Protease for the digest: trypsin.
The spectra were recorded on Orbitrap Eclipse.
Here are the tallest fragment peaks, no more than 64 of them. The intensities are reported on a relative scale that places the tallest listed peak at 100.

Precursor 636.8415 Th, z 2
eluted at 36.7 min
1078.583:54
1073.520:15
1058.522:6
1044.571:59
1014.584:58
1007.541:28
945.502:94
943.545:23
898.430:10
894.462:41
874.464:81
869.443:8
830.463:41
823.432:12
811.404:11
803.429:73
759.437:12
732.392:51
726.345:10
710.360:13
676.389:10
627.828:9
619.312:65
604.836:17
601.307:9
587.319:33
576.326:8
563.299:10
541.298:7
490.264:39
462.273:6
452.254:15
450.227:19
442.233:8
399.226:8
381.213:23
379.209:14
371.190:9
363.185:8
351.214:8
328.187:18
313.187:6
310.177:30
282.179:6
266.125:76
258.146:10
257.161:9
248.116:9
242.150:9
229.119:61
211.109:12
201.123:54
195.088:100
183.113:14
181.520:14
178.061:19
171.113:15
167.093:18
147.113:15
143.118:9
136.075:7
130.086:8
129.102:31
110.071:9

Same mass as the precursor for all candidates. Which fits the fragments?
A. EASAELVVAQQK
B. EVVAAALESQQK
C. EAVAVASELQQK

Answer: B, EVVAAALESQQK. Match counts for b and y ions: 1 for A, 12 for B and 5 for C.

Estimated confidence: 99%
Peak labels:
  147.113 y1
  490.264 y4
  619.312 y5
  732.392 y6
  803.429 y7
  874.464 y8
  945.502 y9
  1044.571 y10
  229.119 b2
  328.187 b3
  399.226 b4
  541.298 b6
  129.102 y1-H2O
  130.086 y1-NH3
  257.161 y2-H2O
  258.146 y2-NH3
  211.109 b2-H2O
  310.177 b3-H2O
  381.213 b4-H2O
  452.254 b5-H2O
  201.123 a2
  143.118 int VA-CO
  171.113 int VA
  242.150 int VAA
  313.187 int VAAA